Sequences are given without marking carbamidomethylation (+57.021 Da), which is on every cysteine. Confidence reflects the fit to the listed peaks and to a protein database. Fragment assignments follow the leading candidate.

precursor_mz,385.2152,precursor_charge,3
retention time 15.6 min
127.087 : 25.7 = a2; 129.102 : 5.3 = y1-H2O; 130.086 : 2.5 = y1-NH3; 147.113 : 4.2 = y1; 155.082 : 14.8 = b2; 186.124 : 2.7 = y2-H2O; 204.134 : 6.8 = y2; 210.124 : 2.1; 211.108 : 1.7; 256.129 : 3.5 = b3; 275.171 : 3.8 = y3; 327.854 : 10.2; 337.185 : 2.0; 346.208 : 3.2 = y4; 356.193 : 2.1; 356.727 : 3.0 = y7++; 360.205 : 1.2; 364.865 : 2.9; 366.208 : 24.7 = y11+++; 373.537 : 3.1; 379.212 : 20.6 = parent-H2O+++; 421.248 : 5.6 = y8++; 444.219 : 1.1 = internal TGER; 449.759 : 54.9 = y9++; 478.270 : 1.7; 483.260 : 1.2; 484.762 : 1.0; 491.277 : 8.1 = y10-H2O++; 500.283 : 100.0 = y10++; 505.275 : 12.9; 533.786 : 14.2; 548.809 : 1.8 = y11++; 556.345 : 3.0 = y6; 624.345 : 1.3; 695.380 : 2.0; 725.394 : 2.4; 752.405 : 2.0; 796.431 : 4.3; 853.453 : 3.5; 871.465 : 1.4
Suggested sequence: GPTGERPLAAGK [0.99]
Modifications: none
Mass error: -1.2 ppm
Intensity explained: 80%

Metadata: Experimental condition: run type: standard. Dissociation method: HCD. These are synthetic peptides, not a digest.